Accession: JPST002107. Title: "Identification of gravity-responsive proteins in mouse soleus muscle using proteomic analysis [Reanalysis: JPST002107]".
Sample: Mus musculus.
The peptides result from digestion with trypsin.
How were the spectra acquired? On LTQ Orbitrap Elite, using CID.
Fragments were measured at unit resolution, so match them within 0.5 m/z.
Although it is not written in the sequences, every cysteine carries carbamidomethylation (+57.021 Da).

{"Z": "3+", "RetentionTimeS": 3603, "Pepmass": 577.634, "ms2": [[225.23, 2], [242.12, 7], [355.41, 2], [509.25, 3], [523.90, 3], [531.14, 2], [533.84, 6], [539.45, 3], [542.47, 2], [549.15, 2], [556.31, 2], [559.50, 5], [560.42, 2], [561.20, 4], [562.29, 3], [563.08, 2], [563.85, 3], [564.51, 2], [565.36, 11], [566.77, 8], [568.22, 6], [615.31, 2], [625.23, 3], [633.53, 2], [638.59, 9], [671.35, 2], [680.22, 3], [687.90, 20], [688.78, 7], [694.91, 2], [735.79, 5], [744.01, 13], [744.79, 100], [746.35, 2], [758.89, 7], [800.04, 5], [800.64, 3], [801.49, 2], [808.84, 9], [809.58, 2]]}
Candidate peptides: no reliable match